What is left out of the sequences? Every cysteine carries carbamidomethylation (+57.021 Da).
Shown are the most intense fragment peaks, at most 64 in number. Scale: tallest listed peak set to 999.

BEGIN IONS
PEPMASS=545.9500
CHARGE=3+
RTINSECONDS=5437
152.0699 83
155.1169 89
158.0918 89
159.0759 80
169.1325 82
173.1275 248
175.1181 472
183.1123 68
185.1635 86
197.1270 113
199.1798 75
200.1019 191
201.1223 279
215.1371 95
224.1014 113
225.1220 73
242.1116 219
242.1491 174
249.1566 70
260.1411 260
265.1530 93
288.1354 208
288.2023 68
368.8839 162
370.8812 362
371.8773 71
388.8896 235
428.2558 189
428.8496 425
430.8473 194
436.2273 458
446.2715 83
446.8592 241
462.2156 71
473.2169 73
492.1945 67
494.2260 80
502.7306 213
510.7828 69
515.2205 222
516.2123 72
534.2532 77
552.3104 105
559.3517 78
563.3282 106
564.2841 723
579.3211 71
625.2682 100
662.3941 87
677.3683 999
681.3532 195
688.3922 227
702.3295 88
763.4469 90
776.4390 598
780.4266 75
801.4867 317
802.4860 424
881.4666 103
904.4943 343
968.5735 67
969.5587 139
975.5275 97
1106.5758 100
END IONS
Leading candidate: GTTAAQMAQVLQFNR (0.99)
Chemical formula: C69H114N22O22S
Calculated mass: 1634.8199 Da
Backbone bonds with an ion: 9 of 14
Source protein: Serpin B10 (SERPINB10, P48595)
Residues: 48-62
Taxon: Homo sapiens
Stretches of unproven order: G1-T2, T3-Q6, F13-N14
What each peak is:
| m/z | ion |
|---|---|
| 677.3683 | y5 |
| 564.2841 | y4 |
| 776.4390 | y6 |
| 175.1181 | y1 |
| 436.2273 | y3 |
| 904.4943 | y7 |
| 242.1116 | b3-H2O |
| 1106.5758 | y9 |
| 975.5275 | y8 |
| 158.0918 | y1-NH3 |
| 159.0759 | b2 |

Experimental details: Organism(s): Homo sapiens. Sample details: material: monocyte culture supernatant (secretome); method: SDS-PAGE in-gel digest, nanoLC-MS/MS Q Exactive HCD, label-free. Proteins were cut into peptides with trypsin. The fragmentation method was HCD.